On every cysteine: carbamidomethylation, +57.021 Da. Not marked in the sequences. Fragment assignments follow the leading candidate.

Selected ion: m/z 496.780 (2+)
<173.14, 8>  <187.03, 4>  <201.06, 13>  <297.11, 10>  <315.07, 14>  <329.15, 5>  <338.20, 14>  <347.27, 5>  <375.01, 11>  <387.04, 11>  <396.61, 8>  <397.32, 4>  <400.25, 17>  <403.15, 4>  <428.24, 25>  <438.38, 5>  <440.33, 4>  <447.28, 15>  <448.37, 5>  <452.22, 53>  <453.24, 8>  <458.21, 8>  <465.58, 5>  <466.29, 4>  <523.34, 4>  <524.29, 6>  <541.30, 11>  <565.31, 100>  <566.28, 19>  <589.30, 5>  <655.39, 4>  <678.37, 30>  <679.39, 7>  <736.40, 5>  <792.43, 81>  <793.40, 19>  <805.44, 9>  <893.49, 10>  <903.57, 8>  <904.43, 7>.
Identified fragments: y2 = 338.20, y3 = 452.22, y4 = 565.31, y5 = 678.37, y6 = 792.43, y6(2+) = 396.61, y7 = 893.49, y7(2+) = 447.28, b2 = 201.06, b3 = 315.07, b4 = 428.24, b5 = 541.30, b6 = 655.39, y7-H2O(2+) = 438.38, b3-H2O = 297.11, b5-H2O = 523.34, b5-NH3 = 524.29, a2 = 173.14, a4 = 400.25, y3 M+1 = 453.24, y4 M+1 = 566.28, y5 M+1 = 679.39, y6 M+1 = 793.40
Leading candidate: VTNLLNYR
Confidence: firm, 99%
Modifications: none
Elemental formula: C44H73N13O13
Monoisotopic mass: 991.5451 Da
Matched intensity: 82%
Backbone bonds with an ion: 6 of 7
Precursor neutral mass: 991.545 Da

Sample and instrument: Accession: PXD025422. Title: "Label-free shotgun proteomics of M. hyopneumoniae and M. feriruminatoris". Species listed for the study: Mesomycoplasma hyopneumoniae 232 and Mycoplasma feriruminatoris. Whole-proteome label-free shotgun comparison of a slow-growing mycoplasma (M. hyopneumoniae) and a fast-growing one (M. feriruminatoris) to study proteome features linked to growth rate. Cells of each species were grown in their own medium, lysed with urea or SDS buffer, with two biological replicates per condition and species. The sample: strain: 232; material: cells; medium: Hayflick medium without glucose with 0.5% sodium pyruvate; time: 48 h growth. The sample was digested using trypsin. Instrument = LTQ Orbitrap Velos; fragmentation = CID. The fragment scans are low resolution (about ±0.5 m/z).